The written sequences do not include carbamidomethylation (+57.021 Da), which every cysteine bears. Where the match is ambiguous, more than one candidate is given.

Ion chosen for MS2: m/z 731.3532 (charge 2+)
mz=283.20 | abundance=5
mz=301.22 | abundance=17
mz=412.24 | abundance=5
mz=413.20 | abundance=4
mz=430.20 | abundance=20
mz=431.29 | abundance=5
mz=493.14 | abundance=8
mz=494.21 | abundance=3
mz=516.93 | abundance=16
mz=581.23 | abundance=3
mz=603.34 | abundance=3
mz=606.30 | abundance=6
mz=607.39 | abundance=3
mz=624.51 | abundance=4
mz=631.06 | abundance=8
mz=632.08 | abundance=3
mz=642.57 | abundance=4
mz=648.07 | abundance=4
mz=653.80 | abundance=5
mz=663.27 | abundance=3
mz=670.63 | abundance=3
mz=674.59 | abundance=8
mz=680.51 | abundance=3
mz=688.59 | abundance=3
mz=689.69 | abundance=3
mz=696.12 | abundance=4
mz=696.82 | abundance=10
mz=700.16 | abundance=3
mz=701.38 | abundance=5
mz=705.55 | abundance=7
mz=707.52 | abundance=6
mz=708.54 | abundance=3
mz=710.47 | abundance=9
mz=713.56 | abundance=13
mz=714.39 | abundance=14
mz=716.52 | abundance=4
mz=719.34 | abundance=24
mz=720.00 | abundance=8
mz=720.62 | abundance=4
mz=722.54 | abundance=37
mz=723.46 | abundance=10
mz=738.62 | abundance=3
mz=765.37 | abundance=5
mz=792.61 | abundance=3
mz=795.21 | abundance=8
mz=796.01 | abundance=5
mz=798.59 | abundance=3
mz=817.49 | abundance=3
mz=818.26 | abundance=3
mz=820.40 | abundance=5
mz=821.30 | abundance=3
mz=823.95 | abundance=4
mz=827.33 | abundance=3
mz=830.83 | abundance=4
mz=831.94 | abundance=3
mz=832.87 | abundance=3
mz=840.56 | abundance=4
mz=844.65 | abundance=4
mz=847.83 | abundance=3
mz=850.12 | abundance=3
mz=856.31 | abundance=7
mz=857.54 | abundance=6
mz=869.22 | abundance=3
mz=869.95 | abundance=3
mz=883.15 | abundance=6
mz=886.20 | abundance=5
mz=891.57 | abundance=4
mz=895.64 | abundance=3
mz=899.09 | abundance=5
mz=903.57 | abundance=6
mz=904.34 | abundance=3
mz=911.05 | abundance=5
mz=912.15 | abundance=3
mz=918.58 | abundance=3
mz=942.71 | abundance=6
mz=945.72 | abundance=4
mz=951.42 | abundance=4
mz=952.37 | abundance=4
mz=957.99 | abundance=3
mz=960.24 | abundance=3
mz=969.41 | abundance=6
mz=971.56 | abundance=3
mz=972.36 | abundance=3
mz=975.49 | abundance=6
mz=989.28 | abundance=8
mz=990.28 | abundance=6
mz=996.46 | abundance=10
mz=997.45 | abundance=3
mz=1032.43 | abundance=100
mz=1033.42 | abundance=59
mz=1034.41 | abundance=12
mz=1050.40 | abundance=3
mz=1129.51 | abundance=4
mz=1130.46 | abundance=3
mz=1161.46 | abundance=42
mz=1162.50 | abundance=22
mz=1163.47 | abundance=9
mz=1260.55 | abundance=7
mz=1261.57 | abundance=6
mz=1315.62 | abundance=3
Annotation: 493.14 [y3 +CWK] | 606.30 [y4 +L] | 719.34 [y5 +L] | 820.40 [y6 +T] | 1032.43 [y8 +PD] | 516.93 [y8++] | 1161.46 [y9 +E] | 1260.55 [y10 +V] | 631.06 [y10++] | 674.59 [y11++ +S] | 301.22 [b3 +NSV] | 430.20 [b4 +E] | 856.31 [b8] | 969.41 [b9 +L] | 1129.51 [b10 +C] | 1315.62 [b11 +W] | 951.42 [b9-H2O] | 952.37 [b9-NH3] | 722.54 [parent-H2O++] | 431.29 [b4 13C] | 494.21 [y3 13C] | 607.39 [y4 13C] | 821.30 [y6 13C] | 1033.42 [y8 13C] | 1130.46 [b10 13C] | 1162.50 [y9 13C] | 1261.57 [y10 13C]
Assignment: NSVEPDTLLCWK [0.99]
Theoretical neutral mass: 1460.6970 Da; Intensity explained: 55%; Residues whose order the peaks leave open: P5-D6

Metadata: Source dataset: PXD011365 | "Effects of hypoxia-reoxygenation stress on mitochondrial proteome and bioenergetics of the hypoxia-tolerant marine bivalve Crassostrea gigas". Biological source: Magallana gigas. Conditions of this sample: material: gill mitochondria; extract: phosphoprotein-enriched mitochondrial proteins. Enzyme used for proteolysis: trypsin. Fragment masses are of low resolution, good to about 0.5 m/z.